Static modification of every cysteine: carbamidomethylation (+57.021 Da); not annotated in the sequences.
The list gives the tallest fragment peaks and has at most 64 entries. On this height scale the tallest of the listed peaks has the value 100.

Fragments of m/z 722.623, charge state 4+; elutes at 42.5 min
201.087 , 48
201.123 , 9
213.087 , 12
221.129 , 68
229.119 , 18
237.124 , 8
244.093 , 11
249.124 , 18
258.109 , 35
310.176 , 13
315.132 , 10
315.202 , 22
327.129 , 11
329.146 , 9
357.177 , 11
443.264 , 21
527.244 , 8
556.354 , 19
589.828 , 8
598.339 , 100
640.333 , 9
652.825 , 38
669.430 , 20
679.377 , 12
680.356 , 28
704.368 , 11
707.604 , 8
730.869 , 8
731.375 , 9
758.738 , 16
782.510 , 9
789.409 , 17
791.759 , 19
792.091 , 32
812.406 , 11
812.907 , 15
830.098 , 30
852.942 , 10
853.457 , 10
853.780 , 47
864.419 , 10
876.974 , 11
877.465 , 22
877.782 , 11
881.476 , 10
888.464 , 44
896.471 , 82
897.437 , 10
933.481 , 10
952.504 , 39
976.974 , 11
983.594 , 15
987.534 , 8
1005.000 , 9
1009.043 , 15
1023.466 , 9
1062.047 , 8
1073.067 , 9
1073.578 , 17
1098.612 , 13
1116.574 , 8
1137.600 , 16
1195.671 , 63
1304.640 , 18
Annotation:
m/z 310.176: y(2)
m/z 679.377: y(6)
m/z 792.091: y(21)^3
m/z 877.782: y(24)^3
m/z 1073.578: y(19)^2
Best match: AQGAADVEQIKADAEREQQAVLANAYK
Reliability: 60%
Could also be: -
Observed mass: 2886.463 Da

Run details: The sample under study is from Burkholderia sp. H5.7(2011). Two Burkholderia strains isolated from uranium-contaminated soil were grown in microcosms with or without uranyl nitrate to study how they cope with uranium stress. Cell proteomes from treated and untreated cultures at day 1, the time of maximum uranium depletion, were compared by label-free shotgun proteomics alongside genome sequencing. Experimental condition: strain: SRS-46; genome: SAMN08567954; material: cells; treatment: uranyl nitrate; dose: 1000 µM uranium; time: 1 day; medium: 4 M medium with 0.04% yeast extract. The enzyme used for digestion was trypsin. What were the spectra measured on? Q Exactive.